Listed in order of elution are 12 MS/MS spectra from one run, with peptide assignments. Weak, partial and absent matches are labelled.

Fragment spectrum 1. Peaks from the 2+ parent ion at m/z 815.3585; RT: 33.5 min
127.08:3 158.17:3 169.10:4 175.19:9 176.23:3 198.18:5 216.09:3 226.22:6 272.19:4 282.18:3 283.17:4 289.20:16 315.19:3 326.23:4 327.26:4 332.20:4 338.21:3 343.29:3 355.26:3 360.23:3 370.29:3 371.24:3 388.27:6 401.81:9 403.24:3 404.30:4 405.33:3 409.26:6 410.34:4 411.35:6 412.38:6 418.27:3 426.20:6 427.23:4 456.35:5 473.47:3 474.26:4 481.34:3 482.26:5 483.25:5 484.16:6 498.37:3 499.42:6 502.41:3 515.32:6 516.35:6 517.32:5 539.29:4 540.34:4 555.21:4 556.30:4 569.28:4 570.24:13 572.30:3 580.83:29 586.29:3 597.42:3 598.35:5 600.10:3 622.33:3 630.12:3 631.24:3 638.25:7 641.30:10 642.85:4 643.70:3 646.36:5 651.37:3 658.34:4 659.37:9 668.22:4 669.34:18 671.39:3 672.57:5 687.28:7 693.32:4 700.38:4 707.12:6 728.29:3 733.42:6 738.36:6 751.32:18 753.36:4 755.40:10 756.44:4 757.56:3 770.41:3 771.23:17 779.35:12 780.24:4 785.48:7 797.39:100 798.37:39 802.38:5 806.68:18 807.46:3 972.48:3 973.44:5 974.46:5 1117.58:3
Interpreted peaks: 175.19 [y(1) +R], 289.20 [y(3) +GG], 418.27 [y(4) +E], 646.36 [y(6) +EV], 802.38 [y(7) +R], 401.81 [y(7)++], 580.83 [y(10)++ +END], 226.22 [b(2) +(+26)-QA], 355.26 [b(3) +E], 158.17 [y(1)-NH3], 272.19 [y(3)-NH3], 785.48 [y(7)-NH3], 338.21 [b(3)-NH3], 127.08 [a(1)], 198.18 [a(2)], 806.68 [precursor-H2O++]
Match: (+26)-QAEDENDREVEGGR, 0.90
Theoretical neutral mass: 1628.7027 Da | Bond coverage: 8 of 13 | Order taken from the database: Q1-A2, E5-D7, E9-V10

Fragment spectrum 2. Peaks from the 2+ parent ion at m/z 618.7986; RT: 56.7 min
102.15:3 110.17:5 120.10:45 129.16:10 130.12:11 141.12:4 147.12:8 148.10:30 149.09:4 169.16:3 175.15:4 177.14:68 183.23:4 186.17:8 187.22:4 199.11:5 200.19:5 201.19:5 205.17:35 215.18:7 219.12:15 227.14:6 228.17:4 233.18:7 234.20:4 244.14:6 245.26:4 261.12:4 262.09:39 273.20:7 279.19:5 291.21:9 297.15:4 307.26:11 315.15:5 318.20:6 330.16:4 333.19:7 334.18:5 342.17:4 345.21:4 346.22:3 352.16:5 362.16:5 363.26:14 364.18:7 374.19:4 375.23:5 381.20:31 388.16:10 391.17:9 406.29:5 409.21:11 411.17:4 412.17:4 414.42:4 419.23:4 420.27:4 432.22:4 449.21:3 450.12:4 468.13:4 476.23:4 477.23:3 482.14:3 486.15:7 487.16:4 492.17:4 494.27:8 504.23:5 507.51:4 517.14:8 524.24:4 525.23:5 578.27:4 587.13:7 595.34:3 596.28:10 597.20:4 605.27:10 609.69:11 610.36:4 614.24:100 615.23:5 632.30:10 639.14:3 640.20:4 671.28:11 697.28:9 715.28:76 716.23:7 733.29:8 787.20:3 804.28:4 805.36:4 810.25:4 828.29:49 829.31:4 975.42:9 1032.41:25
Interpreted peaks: -
Match: no peptide assigned

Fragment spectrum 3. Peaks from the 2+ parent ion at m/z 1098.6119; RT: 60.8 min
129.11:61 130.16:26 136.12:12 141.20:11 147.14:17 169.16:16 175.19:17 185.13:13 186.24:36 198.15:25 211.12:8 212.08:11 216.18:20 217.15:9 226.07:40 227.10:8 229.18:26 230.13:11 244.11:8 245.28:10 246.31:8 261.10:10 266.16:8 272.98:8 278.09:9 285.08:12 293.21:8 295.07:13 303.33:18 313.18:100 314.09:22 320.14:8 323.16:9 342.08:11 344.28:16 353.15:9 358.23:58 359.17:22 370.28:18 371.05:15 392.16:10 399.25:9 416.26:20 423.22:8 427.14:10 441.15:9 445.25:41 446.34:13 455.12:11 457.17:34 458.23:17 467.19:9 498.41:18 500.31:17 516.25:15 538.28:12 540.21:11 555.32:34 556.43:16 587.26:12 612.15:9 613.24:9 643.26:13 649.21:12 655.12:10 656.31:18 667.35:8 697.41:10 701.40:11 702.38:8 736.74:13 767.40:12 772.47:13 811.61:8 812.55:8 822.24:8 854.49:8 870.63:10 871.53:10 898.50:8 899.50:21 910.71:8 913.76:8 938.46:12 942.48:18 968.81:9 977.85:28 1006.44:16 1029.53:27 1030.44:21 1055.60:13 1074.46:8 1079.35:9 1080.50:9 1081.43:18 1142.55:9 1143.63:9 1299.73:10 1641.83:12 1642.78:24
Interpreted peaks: 147.14 [y(1) +K], 261.10 [y(2) +N], 358.23 [y(3) +P], 445.25 [y(4) +S], 516.25 [y(5) +A], 587.26 [y(6) +A], 701.40 [y(7) +N], 871.53 [y(9) +GI], 942.48 [y(10) +A], 1029.53 [y(11) +S], 1142.55 [y(12) +L], 1641.83 [y(17)], 186.24 [b(2) +GK], 370.28 [b(4) +PS], 555.32 [b(5) +K(cam)], 898.50 [b(8) +PFV], 129.11 [y(1)-H2O], 244.11 [y(2)-NH3], 854.49 [y(9)-NH3], 169.16 [b(2)-NH3], 266.16 [b(3)-NH3], 353.15 [b(4)-NH3], 538.28 [b(5)-NH3], 938.46 [b(9)-NH3], 870.63 [a(8)], 446.34 [y(4) 13C], 556.43 [b(5) 13C], 1030.44 [y(11) 13C]
Match: GKPSK(cam)PFVGVLSAGINAASPNK, 0.75

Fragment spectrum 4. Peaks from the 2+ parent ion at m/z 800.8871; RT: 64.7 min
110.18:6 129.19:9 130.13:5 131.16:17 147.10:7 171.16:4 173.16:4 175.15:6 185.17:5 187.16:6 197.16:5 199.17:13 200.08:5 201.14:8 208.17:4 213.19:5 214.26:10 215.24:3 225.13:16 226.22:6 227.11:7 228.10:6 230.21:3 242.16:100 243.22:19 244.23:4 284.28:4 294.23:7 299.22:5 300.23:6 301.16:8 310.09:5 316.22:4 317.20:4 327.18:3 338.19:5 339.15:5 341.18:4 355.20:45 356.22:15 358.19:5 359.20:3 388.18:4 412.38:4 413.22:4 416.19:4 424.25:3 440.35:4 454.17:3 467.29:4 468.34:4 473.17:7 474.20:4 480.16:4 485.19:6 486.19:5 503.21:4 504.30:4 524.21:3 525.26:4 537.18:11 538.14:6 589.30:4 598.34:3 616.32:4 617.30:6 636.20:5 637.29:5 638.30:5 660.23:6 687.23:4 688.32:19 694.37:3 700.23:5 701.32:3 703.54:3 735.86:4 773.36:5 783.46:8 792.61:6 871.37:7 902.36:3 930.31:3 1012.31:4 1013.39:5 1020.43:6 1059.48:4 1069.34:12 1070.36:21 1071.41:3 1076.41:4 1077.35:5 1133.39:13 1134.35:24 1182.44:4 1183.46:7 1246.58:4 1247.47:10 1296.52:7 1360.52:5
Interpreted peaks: 147.10 [y(1) +K], 294.23 [y(2) +M(ox)], 480.16 [y(4) +GE], 537.18 [y(5) +G], 700.23 [y(6) +Y], 1076.41 [y(9) +GTW(diox)], 1133.39 [y(10) +G], 1246.58 [y(11) +I], 242.16 [b(2) +IQ], 355.20 [b(3) +L], 468.34 [b(4) +I], 525.26 [b(5) +G], 129.19 [y(1)-H2O], 1059.48 [y(9)-NH3], 225.13 [b(2)-NH3], 338.19 [b(3)-NH3], 214.26 [a(2)], 327.18 [a(3)], 440.35 [a(4)], 356.22 [b(3) 13C]
Match: IQLIGGTW(diox)YGGEM(ox)K, 0.85
Theoretical neutral mass: 1599.7603 Da | Bond coverage: 9 of 13 | Order taken from the database: I1-Q2, G6-W8, G11-E12

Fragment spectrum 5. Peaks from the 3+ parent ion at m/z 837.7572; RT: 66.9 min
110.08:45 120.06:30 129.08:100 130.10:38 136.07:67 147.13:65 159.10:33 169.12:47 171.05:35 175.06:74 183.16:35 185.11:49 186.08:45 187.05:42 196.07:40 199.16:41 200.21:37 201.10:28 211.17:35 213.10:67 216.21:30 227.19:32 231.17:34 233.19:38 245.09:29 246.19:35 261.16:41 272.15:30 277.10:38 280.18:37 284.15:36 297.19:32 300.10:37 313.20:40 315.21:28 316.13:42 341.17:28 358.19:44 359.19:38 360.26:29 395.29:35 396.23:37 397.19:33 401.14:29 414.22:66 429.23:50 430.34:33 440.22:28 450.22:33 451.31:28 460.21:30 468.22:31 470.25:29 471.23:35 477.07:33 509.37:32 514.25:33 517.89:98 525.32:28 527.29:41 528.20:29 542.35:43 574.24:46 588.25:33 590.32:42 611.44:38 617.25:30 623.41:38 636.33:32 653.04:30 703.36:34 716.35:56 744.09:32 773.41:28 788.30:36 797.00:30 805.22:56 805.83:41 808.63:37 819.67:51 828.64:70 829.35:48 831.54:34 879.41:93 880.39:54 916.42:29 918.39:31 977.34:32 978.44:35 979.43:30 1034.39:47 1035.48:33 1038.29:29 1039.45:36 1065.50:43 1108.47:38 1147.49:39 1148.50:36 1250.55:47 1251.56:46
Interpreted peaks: 175.06 [y(1) +R], 246.19 [y(2) +A], 359.19 [y(3) +L], 460.21 [y(4) +T], 588.25 [y(5) +Q], 716.35 [y(6) +Q], 879.41 [y(7) +Y], 440.22 [y(7)++], 978.44 [y(8) +V], 1065.50 [y(9) +S], 1250.55 [y(12) +GGA], 788.30 [b(7)], 1034.39 [b(9) +VM(ox)], 517.89 [b(9)++], 1147.49 [b(10) +I], 574.24 [b(10)++], 341.17 [y(3)-H2O], 617.25 [y(12)-NH3++ or y(12)-H2O++], 831.54 [precursor-H2O+++], 136.07 [Y immonium], 880.39 [y(7) 13C], 1035.48 [b(9) 13C], 1251.56 [y(12) 13C]
Match: DTGKEQEVM(ox)IIGGASVYQQTLAR picked at isotope +1, 0.98
Theoretical neutral mass: 2509.2483 Da | Bond coverage: 13 of 22 | Order taken from the database: D1-E7, V8-M9, G12-A14

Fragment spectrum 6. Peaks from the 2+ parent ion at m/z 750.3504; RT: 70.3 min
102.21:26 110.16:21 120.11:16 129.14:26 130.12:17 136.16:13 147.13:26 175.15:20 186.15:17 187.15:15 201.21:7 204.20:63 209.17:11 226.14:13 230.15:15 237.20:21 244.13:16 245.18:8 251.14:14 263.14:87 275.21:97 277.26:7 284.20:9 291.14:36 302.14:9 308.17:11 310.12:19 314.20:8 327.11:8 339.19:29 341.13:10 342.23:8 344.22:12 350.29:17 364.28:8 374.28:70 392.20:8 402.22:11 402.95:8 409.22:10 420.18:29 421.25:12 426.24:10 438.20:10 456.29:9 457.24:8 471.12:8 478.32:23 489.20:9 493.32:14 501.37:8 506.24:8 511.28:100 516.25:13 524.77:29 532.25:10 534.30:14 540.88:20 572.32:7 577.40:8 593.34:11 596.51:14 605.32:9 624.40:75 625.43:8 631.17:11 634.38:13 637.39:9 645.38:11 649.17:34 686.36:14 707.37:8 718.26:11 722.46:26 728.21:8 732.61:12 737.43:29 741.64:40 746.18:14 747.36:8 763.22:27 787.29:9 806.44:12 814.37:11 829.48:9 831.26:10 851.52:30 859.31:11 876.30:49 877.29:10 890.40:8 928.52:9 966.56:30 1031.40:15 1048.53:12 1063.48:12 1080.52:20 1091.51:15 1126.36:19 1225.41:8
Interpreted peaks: 147.13 [y(1) +K], 204.20 [y(2) +G], 275.21 [y(3) +A], 374.28 [y(4) +V], 511.28 [y(5) +H], 624.40 [y(6) +I], 737.43 [y(7) +I], 851.52 [y(8) +N], 426.24 [y(8)++], 966.56 [y(9) +D], 1080.52 [y(10) +N], 540.88 [y(10)++], 605.32 [y(11)++ +E], 291.14 [b(2) +C(pyrocam)F], 420.18 [b(3) +E], 534.30 [b(4) +N], 649.17 [b(5) +D], 763.22 [b(6) +N], 876.30 [b(7) +I], 129.14 [y(1)-H2O], 186.15 [y(2)-H2O], 493.32 [y(5)-H2O], 402.22 [b(3)-H2O], 516.25 [b(4)-H2O], 631.17 [b(5)-H2O], 746.18 [b(6)-NH3], 859.31 [b(7)-NH3], 263.14 [a(2)], 392.20 [a(3)], 506.24 [a(4)], 741.64 [precursor-H2O++], 110.16 [H immonium], 120.11 [F immonium], 625.43 [y(6) 13C], 747.36 [b(6)-NH3 13C], 877.29 [b(7) 13C]
Match: C(pyrocam)FENDNIIHVAGK, 0.70

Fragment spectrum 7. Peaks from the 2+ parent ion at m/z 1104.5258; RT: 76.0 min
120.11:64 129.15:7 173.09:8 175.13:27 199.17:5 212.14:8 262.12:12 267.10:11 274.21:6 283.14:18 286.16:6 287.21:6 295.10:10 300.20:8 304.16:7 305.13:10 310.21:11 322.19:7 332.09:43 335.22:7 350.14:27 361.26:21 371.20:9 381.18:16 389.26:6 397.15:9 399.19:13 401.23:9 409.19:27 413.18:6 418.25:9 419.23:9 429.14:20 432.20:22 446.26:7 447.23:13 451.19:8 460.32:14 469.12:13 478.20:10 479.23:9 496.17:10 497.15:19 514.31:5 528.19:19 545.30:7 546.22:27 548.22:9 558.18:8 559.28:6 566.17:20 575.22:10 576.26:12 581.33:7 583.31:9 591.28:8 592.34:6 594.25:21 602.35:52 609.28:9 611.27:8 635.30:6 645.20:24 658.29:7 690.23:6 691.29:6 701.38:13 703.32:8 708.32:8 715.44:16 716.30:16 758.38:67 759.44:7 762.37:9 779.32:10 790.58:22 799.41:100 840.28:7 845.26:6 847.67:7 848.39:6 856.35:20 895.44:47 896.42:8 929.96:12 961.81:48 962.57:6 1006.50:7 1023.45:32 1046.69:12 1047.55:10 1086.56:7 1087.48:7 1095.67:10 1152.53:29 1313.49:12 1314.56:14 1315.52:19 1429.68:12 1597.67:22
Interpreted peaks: 175.13 [y(1) +R], 274.21 [y(2) +V], 361.26 [y(3) +S], 432.20 [y(4) +A], 545.30 [y(5) +L], 602.35 [y(6) +G], 701.38 [y(7) +V], 758.38 [y(8) +G], 895.44 [y(9) +H], 1023.45 [y(10) +Q], 1152.53 [y(11) +E], 1315.52 [y(12) +Y], 658.29 [y(12)++], 1429.68 [y(13) +N], 715.44 [y(13)++], 1597.67 [y(15) +PA], 799.41 [y(15)++], 856.35 [y(16)++ +N], 929.96 [y(17)++ +F], 350.14 [b(3) +N(deam)SF], 497.15 [b(4) +F], 611.27 [b(5) +N], 708.32 [b(6) +P], 779.32 [b(7) +A], 1313.49 [b(11)], 528.19 [y(5)-NH3], 1006.50 [y(10)-NH3], 332.09 [b(3)-H2O], 594.25 [b(5)-NH3], 690.23 [b(6)-H2O], 762.37 [b(7)-NH3], 322.19 [a(3)], 469.12 [a(4)], 1095.67 [precursor-H2O++], 120.11 [F immonium], 759.44 [y(8) 13C], 896.42 [y(9) 13C]
Match: N(deam)SFFNPANYEQHGVGLASVR, 0.95
Theoretical neutral mass: 2207.0396 Da | Bond coverage: 17 of 19 | Order taken from the database: N1-F3

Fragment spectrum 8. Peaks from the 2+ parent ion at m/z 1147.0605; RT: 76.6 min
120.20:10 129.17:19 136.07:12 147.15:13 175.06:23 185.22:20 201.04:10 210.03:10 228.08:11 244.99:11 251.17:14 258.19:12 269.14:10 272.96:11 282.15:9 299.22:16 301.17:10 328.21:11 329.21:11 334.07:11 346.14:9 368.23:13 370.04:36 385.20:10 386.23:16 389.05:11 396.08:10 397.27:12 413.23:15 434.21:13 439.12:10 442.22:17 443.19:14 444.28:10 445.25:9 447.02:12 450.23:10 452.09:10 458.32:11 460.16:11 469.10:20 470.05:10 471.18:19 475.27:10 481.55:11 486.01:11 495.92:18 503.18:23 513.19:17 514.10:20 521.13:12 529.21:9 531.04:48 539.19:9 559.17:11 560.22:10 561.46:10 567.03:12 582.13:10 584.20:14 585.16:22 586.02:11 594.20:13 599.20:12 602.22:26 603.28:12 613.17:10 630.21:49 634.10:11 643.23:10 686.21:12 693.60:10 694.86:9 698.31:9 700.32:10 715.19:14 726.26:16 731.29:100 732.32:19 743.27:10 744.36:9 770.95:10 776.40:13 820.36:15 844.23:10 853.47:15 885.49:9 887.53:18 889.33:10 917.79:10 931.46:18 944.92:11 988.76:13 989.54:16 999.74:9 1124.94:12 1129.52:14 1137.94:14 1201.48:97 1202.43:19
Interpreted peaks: 147.15 [y(1) +K], 434.21 [y(4) +DTA], 521.13 [y(5) +S], 634.10 [y(6) +L], 731.29 [y(7) +P], 844.23 [y(8) +I], 1201.48 [y(11) +PPY], 460.16 [b(4)], 531.04 [b(5) +A], 630.21 [b(6) +V], 743.27 [b(7) +I], 201.04 [y(2)-NH3], 513.19 [b(5)-H2O], 514.10 [b(5)-NH3], 613.17 [b(6)-NH3], 726.26 [b(7)-NH3], 889.33 [b(8)-NH3], 602.22 [a(6)], 715.19 [a(7)], 503.18 [a(5) or y(5)-H2O], 1137.94 [precursor-H2O++], 136.07 [Y immonium], 732.32 [y(7) 13C], 1202.43 [y(11) 13C]
Match: C(cam)PSN(deam)AVIYADPPYIPLSDTAK, 0.65

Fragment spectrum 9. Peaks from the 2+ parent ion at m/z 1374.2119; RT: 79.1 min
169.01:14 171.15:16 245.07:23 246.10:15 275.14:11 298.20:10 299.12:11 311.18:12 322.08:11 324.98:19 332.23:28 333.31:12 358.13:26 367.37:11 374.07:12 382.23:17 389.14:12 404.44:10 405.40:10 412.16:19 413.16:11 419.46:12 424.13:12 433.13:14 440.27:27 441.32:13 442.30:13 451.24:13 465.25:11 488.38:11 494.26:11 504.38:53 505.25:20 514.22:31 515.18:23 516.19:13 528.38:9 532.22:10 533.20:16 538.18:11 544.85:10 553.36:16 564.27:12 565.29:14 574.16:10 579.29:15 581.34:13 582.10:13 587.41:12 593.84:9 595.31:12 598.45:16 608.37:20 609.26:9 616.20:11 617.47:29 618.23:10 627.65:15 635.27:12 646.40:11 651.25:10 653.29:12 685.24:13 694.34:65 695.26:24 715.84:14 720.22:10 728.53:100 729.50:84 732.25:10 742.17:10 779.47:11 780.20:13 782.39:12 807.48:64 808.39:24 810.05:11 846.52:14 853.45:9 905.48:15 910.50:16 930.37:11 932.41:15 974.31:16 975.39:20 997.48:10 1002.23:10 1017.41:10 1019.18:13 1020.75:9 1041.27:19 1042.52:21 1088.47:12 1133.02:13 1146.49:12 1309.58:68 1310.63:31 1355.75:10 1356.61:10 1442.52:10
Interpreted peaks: 504.38 [y(4)], 617.47 [y(5) +L], 846.52 [y(7) +ND], 1146.49 [y(11)], 442.30 [b(4)], 579.29 [b(5) +H], 694.34 [b(6) +D], 807.48 [b(7) +I], 1017.41 [b(9) +PL], 1088.47 [b(10) +A], 779.47 [a(7)], 505.25 [y(4) 13C], 695.26 [b(6) 13C], 808.39 [b(7) 13C]
Match: LAQEHDIPLAQTVAIGDGANDLPM(ox)IK picked at isotope +1, 0.85
Theoretical neutral mass: 2745.4007 Da | Bond coverage: 10 of 25 | Order taken from the database: L1-E4, P8-L9, Q11-I15, G16-A19, N20-D21, P23-K26

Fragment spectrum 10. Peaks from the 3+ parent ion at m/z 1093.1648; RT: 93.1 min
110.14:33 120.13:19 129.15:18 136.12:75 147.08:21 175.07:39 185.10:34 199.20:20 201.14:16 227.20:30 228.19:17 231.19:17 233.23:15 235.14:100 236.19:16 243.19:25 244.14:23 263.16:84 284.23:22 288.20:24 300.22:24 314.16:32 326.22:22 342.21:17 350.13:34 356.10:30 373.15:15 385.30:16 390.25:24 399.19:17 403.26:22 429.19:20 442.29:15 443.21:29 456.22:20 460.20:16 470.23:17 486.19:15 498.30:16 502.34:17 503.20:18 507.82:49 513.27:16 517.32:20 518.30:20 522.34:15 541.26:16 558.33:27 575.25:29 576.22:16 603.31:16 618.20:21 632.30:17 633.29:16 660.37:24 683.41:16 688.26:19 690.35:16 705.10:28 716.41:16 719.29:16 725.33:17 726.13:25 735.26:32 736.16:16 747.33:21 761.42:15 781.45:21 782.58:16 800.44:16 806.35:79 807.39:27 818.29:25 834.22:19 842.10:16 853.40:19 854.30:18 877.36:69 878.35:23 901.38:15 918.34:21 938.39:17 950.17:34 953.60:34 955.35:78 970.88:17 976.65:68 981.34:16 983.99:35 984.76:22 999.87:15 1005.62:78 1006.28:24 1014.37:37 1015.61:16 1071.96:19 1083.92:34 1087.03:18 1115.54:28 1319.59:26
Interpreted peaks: 175.07 [y(1) +R], 518.30 [y(4) +PFV], 575.25 [y(5) +G], 735.26 [y(6) +C(cam)], 806.35 [y(7) +A], 877.36 [y(8) +A], 1014.37 [y(9) +H], 1115.54 [y(10) +T], 1319.59 [y(12) +GF], 660.37 [y(12)++], 761.42 [y(14)++ +AM], 853.40 [y(16)++ +AL], 953.60 [y(18)++ +AE], 976.65 [y(26)+++], 1005.62 [y(27)+++ +S], 263.16 [b(2) +YV], 350.13 [b(3) +S], 429.19 [b(4)-H2O], 235.14 [a(2)], 507.82 [y(9)++ or y(14)+++], 901.38 [y(24)+++ or b(24)+++], 1087.03 [precursor-H2O+++], 110.14 [H immonium], 120.13 [F immonium], 136.12 [Y immonium], 736.16 [y(6) 13C], 807.39 [y(7) 13C]
Match: YVSPEEFDEM(ox)KAEALAMGFTHAAC(cam)GPFVR picked at isotope +1, 0.98
Theoretical neutral mass: 3275.4726 Da | Bond coverage: 14 of 28 | Order taken from the database: Y1-V2, P4-K11, A12-E13, A14-L15, A16-M17, G18-F19, P26-V28

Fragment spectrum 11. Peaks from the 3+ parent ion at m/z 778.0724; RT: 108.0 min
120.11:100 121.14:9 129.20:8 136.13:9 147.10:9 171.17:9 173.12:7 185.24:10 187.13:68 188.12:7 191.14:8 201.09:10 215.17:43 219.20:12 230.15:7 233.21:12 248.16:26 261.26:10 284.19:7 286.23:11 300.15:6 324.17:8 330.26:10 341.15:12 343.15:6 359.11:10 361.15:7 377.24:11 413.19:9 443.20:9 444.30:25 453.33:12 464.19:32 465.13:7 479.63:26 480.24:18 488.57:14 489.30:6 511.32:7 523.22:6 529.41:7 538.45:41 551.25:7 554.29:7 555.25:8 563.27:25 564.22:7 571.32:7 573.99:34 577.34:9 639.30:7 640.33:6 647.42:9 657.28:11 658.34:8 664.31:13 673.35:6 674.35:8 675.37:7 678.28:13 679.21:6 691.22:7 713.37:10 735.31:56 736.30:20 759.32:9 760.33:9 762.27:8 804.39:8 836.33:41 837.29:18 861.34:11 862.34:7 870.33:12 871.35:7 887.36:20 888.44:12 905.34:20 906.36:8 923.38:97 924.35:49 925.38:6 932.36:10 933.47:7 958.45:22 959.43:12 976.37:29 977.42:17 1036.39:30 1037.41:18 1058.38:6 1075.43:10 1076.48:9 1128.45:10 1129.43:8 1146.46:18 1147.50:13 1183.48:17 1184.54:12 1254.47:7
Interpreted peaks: -
Match: not identified

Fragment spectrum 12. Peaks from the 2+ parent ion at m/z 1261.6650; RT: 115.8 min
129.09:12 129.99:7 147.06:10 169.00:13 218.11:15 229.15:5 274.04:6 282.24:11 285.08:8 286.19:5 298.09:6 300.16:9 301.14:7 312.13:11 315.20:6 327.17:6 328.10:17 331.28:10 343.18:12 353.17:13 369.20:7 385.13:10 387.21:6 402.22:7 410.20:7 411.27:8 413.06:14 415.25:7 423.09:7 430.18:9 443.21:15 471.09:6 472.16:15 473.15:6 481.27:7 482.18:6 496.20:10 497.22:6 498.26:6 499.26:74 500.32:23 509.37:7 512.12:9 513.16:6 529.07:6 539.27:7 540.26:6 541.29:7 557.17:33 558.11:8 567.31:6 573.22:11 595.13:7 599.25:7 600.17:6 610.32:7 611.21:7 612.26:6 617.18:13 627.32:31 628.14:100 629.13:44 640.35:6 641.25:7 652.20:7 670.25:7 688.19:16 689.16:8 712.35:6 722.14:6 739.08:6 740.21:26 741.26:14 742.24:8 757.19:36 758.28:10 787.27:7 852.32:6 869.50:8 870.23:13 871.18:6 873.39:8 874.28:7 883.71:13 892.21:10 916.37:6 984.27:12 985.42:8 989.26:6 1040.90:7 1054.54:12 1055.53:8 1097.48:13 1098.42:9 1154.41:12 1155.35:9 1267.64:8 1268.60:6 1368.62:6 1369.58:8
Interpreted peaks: 147.06 [y(1) +K], 218.11 [y(2) +A], 331.28 [y(3) +I], 402.22 [y(4) +A], 499.26 [y(5) +P], 627.32 [y(6) +K], 869.50 [y(8) +EI], 1097.48 [y(10) +LD], 1267.64 [y(12) +GL], 1368.62 [y(13) +T], 883.71 [y(17)++], 328.10 [b(3) +C(pyrocam)AI], 443.21 [b(4) +D], 557.17 [b(5) +N], 628.14 [b(6) +A], 757.19 [b(7) +E], 870.23 [b(8) +L], 1154.41 [b(11) +GNL], 129.09 [y(1)-H2O], 385.13 [y(4)-NH3], 481.27 [y(5)-H2O], 610.32 [y(6)-NH3], 739.08 [b(7)-H2O], 740.21 [b(7)-NH3], 852.32 [b(8)-H2O], 300.16 [a(3)], 529.07 [a(5)], 500.32 [y(5) 13C], 558.11 [b(5) 13C], 629.13 [b(6) 13C], 741.26 [b(7)-NH3 13C], 758.28 [b(7) 13C], 871.18 [b(8) 13C], 1098.42 [y(10) 13C], 1155.35 [b(11) 13C], 1268.60 [y(12) 13C]
Match: C(pyrocam)AIDNAELGNLTGLLDEIKPAIAK, 0.70

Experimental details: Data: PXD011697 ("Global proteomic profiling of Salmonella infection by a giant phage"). The sample is from Salmonella phage SPN3US. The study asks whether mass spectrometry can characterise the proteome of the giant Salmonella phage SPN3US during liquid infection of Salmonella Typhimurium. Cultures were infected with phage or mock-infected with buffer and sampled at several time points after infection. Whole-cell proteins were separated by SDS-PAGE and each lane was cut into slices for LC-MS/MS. Proteolysis was carried out with trypsin. Analysis was carried out on Orbitrap Fusion Lumos. Fragment m/z values are accurate only to about 0.5.